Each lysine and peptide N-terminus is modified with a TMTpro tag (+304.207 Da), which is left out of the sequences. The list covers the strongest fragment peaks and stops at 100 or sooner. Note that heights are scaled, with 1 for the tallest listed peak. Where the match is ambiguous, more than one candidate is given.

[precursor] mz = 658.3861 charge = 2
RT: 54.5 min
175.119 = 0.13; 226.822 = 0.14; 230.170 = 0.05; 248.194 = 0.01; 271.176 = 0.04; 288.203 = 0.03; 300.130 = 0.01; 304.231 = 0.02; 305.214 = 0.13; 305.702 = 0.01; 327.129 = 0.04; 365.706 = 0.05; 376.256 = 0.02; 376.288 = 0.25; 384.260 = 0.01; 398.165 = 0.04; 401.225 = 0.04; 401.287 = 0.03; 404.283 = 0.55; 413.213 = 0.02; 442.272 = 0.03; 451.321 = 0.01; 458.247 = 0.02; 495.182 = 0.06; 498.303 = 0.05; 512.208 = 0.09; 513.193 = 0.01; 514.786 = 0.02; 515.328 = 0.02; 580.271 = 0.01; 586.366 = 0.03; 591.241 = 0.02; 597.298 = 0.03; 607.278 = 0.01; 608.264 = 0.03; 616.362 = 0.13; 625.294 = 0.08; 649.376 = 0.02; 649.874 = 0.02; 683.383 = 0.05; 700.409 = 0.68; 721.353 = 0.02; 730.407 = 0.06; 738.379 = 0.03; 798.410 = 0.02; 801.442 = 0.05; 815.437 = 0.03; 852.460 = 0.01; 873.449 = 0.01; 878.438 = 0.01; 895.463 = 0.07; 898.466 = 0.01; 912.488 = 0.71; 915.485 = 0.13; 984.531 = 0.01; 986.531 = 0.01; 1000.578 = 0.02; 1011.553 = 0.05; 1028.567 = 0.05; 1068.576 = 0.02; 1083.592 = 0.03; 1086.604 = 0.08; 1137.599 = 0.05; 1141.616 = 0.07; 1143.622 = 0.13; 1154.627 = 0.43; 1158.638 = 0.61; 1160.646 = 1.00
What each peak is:
ion	m/z
y1 +R	175.119
y2 +I	288.203
y3 +I	401.287
y4 +N	515.328
y5 +A	586.366
y6 +N	700.409
y7 +D	815.437
y8 +P	912.488
b1 +V	404.283
b3 +PD	616.362
b4 +N	730.407
b5 +A	801.442
b6 +N	915.485
b7 +I	1028.567
y2-NH3	271.176
y3-NH3	384.260
y4-NH3	498.303
y6-NH3	683.383
y7-NH3	798.410
y8-NH3	895.463
b6-NH3	898.466
a1	376.288
a7	1000.578
parent-H2O++	649.376
parent-NH3++	649.874
internal NAN	300.130
internal PDN	327.129
internal PDNA	398.165
internal NANI	413.213
internal PDNAN	512.208
internal PDNANI	625.294
whole tag	305.214
Best match: VPDNANIIR
Certainty: very strong, 99%
Theoretical neutral mass: 1314.7580 Da; Bond coverage: 8 of 8; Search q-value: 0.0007; Neutral mass: 1314.758 Da; Stretches of unproven order: none

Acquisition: Cleavage enzyme: trypsin. Note that the instrument was Orbitrap Fusion Lumos.